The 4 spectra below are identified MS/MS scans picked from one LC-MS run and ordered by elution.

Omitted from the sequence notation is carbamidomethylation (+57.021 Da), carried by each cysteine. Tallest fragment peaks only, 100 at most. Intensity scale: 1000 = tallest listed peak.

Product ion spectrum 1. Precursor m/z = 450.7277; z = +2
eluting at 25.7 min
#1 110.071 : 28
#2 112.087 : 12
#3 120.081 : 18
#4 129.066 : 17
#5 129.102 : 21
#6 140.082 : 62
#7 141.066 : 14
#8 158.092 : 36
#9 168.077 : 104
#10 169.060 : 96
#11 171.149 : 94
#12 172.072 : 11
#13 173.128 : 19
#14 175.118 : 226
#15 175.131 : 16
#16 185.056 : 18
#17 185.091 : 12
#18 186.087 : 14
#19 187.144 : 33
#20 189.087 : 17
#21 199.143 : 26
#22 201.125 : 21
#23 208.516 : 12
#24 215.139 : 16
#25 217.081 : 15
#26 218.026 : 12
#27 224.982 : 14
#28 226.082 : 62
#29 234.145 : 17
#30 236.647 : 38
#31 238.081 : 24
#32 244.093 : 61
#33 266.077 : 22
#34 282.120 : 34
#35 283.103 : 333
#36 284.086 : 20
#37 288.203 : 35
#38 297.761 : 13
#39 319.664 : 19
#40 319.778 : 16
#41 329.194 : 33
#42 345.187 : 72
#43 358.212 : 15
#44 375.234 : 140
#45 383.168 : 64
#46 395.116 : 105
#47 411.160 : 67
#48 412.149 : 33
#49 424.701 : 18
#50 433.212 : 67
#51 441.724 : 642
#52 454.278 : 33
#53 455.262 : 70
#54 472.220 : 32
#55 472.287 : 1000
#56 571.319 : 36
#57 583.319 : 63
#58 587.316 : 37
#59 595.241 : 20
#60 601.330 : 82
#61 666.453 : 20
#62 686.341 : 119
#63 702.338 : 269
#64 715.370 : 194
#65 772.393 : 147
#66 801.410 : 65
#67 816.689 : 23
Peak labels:
112.09 → Imm-R-NH3
158.09 → a(2)
168.08 → b(2)-H2O
169.06 → b(2)-NH3
172.07 → int. GN
173.13 → int. SI-CO
175.12 → y(1)
185.09 → int. PS
186.09 → b(2)
201.13 → int. SI
226.08 → int. NE-H2O
236.65 → y(4)^2
244.09 → int. NE
282.12 → b(3)-H2O
283.10 → b(3)-NH3
288.20 → y(2)
358.21 → y(3)-NH3
375.23 → y(3)
411.16 → b(4)-H2O
412.15 → b(4)-NH3
441.72 → prec-H2O^2
454.28 → y(4)-H2O
455.26 → y(4)-NH3
472.29 → y(4)
583.32 → y(5)-H2O
595.24 → b(6)-H2O
601.33 → y(5)
715.37 → y(6)
772.39 → y(7)
Candidates:
* QGNEPSIR (prob. 99%)
Monoisotopic mass: 899.4461 Da; Precursor mass error: -5.8 ppm; From protein: Alpha/beta-tubulin-N-acetyltransferase 9 (NAT9, Q9BTE0)

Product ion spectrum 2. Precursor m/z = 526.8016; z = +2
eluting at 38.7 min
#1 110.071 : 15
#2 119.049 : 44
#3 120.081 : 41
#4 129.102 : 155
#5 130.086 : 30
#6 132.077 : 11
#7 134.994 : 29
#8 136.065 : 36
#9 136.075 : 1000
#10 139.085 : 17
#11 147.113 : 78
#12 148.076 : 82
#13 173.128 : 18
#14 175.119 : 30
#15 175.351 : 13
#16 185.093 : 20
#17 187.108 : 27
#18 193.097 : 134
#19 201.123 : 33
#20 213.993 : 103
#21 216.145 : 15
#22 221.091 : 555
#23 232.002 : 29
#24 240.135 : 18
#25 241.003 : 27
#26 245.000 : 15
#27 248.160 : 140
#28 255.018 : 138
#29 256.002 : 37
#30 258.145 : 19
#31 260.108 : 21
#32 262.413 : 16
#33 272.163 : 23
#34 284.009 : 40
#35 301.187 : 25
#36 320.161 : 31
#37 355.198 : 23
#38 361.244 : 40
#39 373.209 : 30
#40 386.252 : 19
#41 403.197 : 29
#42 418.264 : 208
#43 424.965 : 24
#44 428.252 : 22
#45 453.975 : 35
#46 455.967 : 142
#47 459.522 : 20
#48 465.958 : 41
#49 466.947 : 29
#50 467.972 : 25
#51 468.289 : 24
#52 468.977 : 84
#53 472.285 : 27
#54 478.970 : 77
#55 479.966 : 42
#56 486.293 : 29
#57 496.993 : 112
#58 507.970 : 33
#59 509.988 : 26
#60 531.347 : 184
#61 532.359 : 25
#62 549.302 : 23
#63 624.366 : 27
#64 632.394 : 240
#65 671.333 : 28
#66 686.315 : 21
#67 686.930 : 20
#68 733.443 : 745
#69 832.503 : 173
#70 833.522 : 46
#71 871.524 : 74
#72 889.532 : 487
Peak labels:
129.10 → y(1)-H2O
130.09 → y(1)-NH3
136.08 → Imm-Y
147.11 → y(1)
173.13 → int. VT-CO
193.10 → a(2)
201.12 → int. VT
221.09 → b(2)
240.14 → int. GVT-H2O
248.16 → y(2)
258.15 → int. GVT
320.16 → b(3)
361.24 → y(3)
373.21 → int. TTLG
403.20 → b(4)-H2O
418.26 → y(4)
531.35 → y(5)
632.39 → y(6)
733.44 → y(7)
832.50 → y(8)
871.52 → y(9)-H2O
889.53 → y(9)
Candidates:
* YGVTTLGLTK (prob. 99%)
Monoisotopic mass: 1051.5914 Da; Precursor mass error: -2.6 ppm; From protein: Alpha/beta-tubulin-N-acetyltransferase 9 (NAT9, Q9BTE0)

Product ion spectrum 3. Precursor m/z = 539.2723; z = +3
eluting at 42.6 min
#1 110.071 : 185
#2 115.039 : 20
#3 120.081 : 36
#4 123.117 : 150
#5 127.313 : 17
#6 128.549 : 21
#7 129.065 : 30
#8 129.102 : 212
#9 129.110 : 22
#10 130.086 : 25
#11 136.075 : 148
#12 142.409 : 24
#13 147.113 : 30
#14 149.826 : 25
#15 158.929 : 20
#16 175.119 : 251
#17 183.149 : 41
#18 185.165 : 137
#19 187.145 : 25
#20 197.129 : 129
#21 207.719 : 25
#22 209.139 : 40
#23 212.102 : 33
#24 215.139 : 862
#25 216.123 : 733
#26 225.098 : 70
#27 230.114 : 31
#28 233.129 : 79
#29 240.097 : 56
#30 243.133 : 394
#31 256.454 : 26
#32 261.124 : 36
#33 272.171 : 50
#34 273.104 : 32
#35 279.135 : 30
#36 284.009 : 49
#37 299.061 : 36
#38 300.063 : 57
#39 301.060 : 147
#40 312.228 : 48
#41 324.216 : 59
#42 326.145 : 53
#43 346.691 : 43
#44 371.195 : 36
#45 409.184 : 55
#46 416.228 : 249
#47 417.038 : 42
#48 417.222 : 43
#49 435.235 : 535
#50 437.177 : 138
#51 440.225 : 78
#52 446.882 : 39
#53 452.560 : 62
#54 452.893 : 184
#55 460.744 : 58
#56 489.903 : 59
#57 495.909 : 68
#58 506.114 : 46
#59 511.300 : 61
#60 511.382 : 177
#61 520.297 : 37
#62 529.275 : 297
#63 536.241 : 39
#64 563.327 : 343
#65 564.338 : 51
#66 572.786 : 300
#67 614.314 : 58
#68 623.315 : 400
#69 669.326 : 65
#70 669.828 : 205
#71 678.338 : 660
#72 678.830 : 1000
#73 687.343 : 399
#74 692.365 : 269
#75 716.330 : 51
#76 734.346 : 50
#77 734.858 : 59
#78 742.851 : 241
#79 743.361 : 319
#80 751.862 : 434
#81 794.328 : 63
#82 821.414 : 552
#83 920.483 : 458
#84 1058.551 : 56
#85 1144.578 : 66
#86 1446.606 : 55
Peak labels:
110.07 → Imm-H
136.08 → Imm-Y
175.12 → y(1)
212.10 → int. QT-H2O
215.14 → a(2)
225.10 → int. SH
230.11 → int. QT
233.13 → int. PY-CO
243.13 → b(2)
261.12 → int. PY
326.15 → int. TSH
346.69 → y(5)^2
371.20 → b(3)
417.22 → y(3)-H2O
435.24 → y(3)
460.74 → y(7)^2
529.28 → y(8)^2
563.33 → y(4)
572.79 → y(9)^2
614.31 → y(10)-H2O^2
623.32 → y(10)^2
678.34 → y(11)-H2O^2
678.83 → y(11)-NH3^2
687.34 → y(11)^2
692.37 → y(5)
742.85 → y(12)-H2O^2
743.36 → y(12)-NH3^2
751.86 → y(12)^2
821.41 → y(6)
920.48 → y(7)
1144.58 → y(9)
Candidates:
* LEQTSHVEEKPYR (prob. 99%)
Monoisotopic mass: 1614.8002 Da; Precursor mass error: -3.2 ppm; From protein: Alpha/beta-tubulin-N-acetyltransferase 9 (NAT9, Q9BTE0)

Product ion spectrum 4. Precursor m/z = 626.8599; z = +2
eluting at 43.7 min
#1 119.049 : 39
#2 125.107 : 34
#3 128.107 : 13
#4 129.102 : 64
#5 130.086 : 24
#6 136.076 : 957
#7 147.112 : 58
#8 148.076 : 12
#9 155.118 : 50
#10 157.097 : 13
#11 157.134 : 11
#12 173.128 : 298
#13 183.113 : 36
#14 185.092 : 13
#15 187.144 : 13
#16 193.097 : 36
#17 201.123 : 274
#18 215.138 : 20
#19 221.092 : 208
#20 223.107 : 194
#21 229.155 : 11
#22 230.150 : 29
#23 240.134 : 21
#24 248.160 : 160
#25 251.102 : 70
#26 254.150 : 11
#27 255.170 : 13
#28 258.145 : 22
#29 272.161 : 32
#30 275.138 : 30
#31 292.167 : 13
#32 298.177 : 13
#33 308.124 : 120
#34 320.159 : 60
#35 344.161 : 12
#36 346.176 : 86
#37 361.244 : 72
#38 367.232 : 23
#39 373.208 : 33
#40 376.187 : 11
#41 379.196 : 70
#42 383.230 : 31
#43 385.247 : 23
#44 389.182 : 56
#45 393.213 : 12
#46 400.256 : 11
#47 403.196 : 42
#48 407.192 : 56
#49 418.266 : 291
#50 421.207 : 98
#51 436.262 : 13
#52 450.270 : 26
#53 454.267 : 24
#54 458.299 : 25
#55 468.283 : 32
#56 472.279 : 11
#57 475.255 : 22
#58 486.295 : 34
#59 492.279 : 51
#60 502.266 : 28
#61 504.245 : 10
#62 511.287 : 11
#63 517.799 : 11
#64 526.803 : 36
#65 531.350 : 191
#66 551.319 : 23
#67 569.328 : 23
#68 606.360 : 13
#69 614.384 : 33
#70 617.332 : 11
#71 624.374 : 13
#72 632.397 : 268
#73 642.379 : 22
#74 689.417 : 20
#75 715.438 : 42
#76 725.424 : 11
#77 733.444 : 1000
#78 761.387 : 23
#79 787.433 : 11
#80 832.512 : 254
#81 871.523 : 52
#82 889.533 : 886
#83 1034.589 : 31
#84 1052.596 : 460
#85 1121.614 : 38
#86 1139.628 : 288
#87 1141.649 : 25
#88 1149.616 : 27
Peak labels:
129.10 → y(1)-H2O
130.09 → y(1)-NH3
136.08 → Imm-Y
147.11 → y(1)
157.10 → int. GV
173.13 → a(2)
183.11 → b(2)-H2O
187.14 → int. TL-CO
193.10 → int. YG-CO
201.12 → b(2)
215.14 → int. TL
221.09 → int. YG
223.11 → int. SY-CO
230.15 → y(2)-H2O
240.13 → int. GVT-H2O
248.16 → y(2)
251.10 → int. SY
254.15 → int. TLG-H2O
258.15 → int. GVT
272.16 → int. TLG
308.12 → int. SYG
320.16 → int. YGV
346.18 → b(3)-H2O
361.24 → y(3)
373.21 → int. TTLG
385.25 → int. TLGL
393.21 → a(4)
400.26 → y(4)-H2O
403.20 → b(4)-H2O
407.19 → int. SYGV
418.27 → y(4)
421.21 → b(4)
436.26 → y(9)-H2O^2
502.27 → b(5)-H2O
517.80 → y(10)-H2O^2
526.80 → y(10)^2
531.35 → y(5)
614.38 → y(6)-H2O
632.40 → y(6)
715.44 → y(7)-H2O
733.44 → y(7)
832.51 → y(8)
871.52 → y(9)-H2O
889.53 → y(9)
1034.59 → y(10)-H2O
1052.60 → y(10)
1121.61 → y(11)-H2O
1139.63 → y(11)
Candidates:
* LSYGVTTLGLTK (prob. 99%)
Monoisotopic mass: 1251.7075 Da; Precursor mass error: -1.8 ppm; From protein: Alpha/beta-tubulin-N-acetyltransferase 9 (NAT9, Q9BTE0)

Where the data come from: The analysed material came from Homo sapiens. Which fragmentation method? HCD.